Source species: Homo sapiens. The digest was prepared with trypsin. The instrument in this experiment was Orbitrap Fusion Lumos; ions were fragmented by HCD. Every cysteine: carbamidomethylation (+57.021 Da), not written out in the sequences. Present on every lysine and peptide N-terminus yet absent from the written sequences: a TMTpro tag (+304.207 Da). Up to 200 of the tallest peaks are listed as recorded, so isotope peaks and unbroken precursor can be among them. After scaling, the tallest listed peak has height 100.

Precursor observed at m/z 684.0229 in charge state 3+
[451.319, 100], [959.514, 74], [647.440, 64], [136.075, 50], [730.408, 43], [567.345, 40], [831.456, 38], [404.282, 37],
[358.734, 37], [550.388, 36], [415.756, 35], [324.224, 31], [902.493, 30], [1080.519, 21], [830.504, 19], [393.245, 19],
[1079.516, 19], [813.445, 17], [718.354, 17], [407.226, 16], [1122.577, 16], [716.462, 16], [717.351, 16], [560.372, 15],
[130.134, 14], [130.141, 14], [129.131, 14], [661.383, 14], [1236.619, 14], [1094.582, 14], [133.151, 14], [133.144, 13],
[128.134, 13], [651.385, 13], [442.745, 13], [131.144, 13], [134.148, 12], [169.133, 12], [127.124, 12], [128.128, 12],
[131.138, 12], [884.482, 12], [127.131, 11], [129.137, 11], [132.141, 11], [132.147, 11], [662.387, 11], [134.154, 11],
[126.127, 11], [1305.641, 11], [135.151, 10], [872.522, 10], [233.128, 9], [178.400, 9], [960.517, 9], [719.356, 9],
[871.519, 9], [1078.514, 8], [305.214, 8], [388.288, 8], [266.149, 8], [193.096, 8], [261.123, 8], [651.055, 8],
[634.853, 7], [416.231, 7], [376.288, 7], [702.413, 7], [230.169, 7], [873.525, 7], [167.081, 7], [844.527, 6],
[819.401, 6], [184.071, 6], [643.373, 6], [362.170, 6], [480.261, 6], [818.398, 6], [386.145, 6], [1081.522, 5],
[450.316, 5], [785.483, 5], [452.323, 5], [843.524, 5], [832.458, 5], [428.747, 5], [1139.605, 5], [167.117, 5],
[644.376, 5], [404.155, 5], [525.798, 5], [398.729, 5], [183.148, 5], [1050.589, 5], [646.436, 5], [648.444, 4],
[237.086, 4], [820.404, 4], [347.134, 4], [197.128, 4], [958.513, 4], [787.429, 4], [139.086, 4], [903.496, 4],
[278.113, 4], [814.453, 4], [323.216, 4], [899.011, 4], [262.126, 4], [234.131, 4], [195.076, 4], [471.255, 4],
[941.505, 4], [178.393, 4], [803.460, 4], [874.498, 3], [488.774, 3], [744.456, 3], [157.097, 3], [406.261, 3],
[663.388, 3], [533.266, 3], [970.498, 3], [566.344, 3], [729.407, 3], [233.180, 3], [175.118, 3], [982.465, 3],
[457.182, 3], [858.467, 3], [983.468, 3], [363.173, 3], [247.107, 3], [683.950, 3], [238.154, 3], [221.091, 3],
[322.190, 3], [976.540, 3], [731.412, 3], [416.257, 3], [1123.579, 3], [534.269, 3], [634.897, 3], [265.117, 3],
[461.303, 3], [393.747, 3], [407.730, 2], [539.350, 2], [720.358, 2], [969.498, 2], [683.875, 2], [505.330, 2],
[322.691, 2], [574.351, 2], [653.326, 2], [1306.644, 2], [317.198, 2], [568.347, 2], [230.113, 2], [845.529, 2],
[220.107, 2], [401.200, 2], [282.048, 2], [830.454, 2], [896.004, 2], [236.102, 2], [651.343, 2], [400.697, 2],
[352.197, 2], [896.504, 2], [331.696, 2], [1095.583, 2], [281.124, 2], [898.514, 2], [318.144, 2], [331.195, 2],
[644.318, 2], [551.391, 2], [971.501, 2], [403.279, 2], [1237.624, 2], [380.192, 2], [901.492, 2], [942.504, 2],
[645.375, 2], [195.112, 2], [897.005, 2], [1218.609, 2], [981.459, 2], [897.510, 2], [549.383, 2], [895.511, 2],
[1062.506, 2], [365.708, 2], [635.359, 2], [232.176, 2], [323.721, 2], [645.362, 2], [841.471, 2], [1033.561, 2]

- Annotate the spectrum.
  126.127: tag reporter, 127.124: tag reporter, 127.131: tag reporter, 128.128: tag reporter, 128.134: tag reporter, 129.131: tag reporter, 129.137: tag reporter, 130.134: tag reporter, 130.141: tag reporter, 131.138: tag reporter, 131.144: tag reporter, 132.141: tag reporter, 132.147: tag reporter, 133.144: tag reporter, 133.151: tag reporter, 134.148: tag reporter, 134.154: tag reporter, 135.151: tag reporter, 136.075: imm(Y), 169.133: int(PV-CO), 193.096: int(GY-CO), 197.128: int(PV), 221.091: int(GY), 230.113: int(TAG), 247.107: int(YT-H2O), 265.117: int(YT), 278.113: int(YN), 282.048: int(NS(+79.97)), 305.214: whole tag, 324.224: y3(2+), 358.734: y4-H3PO4(2+), 376.288: a1, 404.282: b1, 415.756: y5-H3PO4(2+), 416.257: y5-H3PO4(2+) M+1, 451.319: y1, 452.323: y1 M+1, 525.798: y7-H3PO4(2+), 539.350: a2, 550.388: y2, 551.391: y2 M+1, 567.345: b2, 568.347: b2 M+1, 647.440: y3, 648.444: y3 M+1, 702.413: a3, 716.462: y4-H3PO4, 730.408: b3, 731.412: b3 M+1, 803.460: a4, 813.445: b4-H2O, 814.453: b4-H2O M+1, 830.504: y5-H3PO4, 831.456: b4, 832.458: b4 M+1, 874.498: a5, 884.482: b5-H2O, 902.493: b5, 903.496: b5 M+1, 941.505: b6-H2O, 942.504: b6-H2O M+1, 959.514: b6, 960.517: b6 M+1, 1050.589: y7-H3PO4, 1094.582: a7, 1095.583: a7 M+1, 1122.577: b7, 1123.579: b7 M+1, 1218.609: b8-H2O, 1236.619: b8, 1237.624: b8 M+1, 1305.641: b9-H3PO4, 1306.644: b9-H3PO4 M+1

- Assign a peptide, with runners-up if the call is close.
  {"VYYTAGYNS(+79.97)PVK": "99%"}

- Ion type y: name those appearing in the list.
  y1, y2 and y3.

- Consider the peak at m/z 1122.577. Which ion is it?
  m/z 1122.577 is labelled b7, which refers to the first 7 residues (VYYTAGY), charge 1+.